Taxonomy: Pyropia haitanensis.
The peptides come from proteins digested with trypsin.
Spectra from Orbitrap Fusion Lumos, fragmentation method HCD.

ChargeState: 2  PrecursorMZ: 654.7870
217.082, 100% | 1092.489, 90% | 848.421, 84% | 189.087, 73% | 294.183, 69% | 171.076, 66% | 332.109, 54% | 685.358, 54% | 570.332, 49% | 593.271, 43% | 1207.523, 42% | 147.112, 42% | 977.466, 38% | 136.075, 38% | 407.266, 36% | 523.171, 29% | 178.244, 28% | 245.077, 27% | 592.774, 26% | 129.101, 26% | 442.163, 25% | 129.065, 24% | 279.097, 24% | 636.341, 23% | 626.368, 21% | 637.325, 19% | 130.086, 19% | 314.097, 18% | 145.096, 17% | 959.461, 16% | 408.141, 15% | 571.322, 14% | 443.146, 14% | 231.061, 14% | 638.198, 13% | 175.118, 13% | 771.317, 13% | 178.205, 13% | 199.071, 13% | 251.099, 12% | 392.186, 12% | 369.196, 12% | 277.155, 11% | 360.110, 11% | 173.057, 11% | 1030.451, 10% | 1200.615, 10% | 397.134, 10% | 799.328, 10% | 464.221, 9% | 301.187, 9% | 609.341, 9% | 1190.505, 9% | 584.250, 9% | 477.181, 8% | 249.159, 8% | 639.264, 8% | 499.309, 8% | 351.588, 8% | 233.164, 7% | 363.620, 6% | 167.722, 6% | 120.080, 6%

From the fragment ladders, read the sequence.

The precursor is at m/z 654.7870, its charge is 2+, and its neutral mass is 1307.559 Da.

y series, C-terminal end first, starting from the mass of water plus a proton (19.018):
y1 147.112: +128.094 = K
y2 294.183: +147.071 = F
y3 407.266: +113.083 = L/I
y4 570.332: +163.066 = Y
y5 685.358: +115.026 = D
y6 848.421: +163.063 = Y
y7 977.466: +129.045 = E
y8 1092.489: +115.023 = D
y9 1207.523: +115.034 = D
Step from the final y ion to the whole peptide (MH+): 101.04 = T

b ladder, starting at 1.007 for a proton, read from the N-terminus:
b2 217.082: +216.075 = possibly C + L/I, or D + T, or E + S
b3 332.109: +115.027 = D

The peptide matched here is TDDEYDYLFK; its mass is calculated as 1307.556 Da. Caveat: nothing in these steps tells L from I.

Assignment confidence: 99%
Peak annotations: Imm-F 120.080 | y1-H2O 129.101 | y1-NH3 130.086 | Imm-Y 136.075 | y1 147.112 | a2 189.087 | b2-H2O 199.071 | b2 217.082 | internal DD 231.061 | internal DE 245.077 | y2-NH3 277.155 | internal YD 279.097 | y2 294.183 | b3-H2O 314.097 | b3 332.109 | internal DYL 392.186 | y3 407.266 | internal DEY 408.141 | internal YDY 442.163 | b4-H2O 443.146 | internal DDEY 523.171 | y4 570.332 | y5 685.358 | y6 848.421 | y7-H2O 959.461 | y7 977.466 | y8 1092.489 | y9-NH3 1190.505 | y9 1207.523